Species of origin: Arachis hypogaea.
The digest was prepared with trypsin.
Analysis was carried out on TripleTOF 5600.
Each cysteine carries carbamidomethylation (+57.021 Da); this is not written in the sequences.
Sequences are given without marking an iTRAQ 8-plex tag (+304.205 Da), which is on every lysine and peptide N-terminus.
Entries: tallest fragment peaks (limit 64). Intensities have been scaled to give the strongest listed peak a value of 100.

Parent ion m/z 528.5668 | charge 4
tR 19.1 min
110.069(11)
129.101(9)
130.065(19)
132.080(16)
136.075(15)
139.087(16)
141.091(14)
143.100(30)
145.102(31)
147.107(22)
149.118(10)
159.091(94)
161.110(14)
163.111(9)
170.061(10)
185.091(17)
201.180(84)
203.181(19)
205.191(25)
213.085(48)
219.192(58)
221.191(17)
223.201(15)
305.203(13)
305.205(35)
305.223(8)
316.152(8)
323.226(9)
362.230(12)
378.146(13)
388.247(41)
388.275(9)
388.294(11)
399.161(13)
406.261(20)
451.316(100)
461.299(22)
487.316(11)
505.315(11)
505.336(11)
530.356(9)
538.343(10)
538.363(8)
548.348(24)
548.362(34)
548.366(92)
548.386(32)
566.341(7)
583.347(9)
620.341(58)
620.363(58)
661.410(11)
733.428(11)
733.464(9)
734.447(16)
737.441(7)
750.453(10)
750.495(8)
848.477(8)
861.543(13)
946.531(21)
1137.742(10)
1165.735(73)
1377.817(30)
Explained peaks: 159.091 Imm-W, 406.261 b1, 451.316 y1, 487.316 b2-H2O, 505.336 b2, 530.356 y2-H2O, 548.366 y2, 620.363 b3, 733.428 b4, 734.447 y3, 737.441 y7-H2O^2, 946.531 y5, 1137.742 a5, 1165.735 b5, 1377.817 b7
Best hit: TVDLKPDWPK
Assignment confidence: 0.99
Also possible: none
Theoretical neutral mass: 2110.2555 Da; Intensity explained: 37%; Cleavages seen: 8 of 9; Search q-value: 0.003; Observed mass: 2110.238 Da; Order not fixed by the main ion series: P6-D7